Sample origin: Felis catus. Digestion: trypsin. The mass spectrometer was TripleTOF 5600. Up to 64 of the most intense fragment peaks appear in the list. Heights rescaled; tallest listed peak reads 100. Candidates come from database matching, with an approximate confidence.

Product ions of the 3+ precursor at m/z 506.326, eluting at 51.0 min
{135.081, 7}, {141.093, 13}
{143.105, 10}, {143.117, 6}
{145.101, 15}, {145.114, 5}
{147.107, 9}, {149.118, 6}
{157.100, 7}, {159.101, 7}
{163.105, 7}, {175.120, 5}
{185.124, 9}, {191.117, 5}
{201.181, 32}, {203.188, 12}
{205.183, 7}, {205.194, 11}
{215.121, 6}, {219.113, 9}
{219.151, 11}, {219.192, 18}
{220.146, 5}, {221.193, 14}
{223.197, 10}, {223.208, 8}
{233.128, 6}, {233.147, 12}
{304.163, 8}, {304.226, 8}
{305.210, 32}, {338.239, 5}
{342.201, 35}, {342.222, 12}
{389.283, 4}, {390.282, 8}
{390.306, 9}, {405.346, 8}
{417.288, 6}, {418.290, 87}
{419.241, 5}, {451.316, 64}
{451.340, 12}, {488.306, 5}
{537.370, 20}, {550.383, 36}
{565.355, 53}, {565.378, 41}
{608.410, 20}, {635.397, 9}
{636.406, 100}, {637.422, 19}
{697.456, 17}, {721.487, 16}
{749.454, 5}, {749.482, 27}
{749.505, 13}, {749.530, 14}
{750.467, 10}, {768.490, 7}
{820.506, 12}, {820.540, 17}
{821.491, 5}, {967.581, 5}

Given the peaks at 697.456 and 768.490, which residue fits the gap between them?
The gap is 71.034, which matches alanine (A), residue mass 71.037.

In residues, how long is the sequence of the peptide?
Peptide length = 8 residues.

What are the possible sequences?
(itraq8)-IFALAFVK(itraq8)
Estimated probability: 0.99
Other possibilities: n/a

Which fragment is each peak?
451.316 = y1, 550.383 = y2, 697.456 = y3, 768.490 = y4, 418.290 = b1, 565.355 = b2, 636.406 = b3, 749.482 = b4, 820.506 = b5, 967.581 = b6, 390.306 = a1, 537.370 = a2, 608.410 = a3, 721.487 = a4, 191.117 = int(FA-CO), 219.113 = int(FA), 305.210 = cleaved tag

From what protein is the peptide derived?
Dedicator of cytokinesis 1 (DOCK1, A0ABI7X6X3), residues 549 to 556.

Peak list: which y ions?
y1, y2, y3 and y4.

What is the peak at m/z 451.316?
The ion y1 gives the peak at m/z 451.316; it corresponds to the last residue (K), charge 1+.

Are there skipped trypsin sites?
Zero missed sites.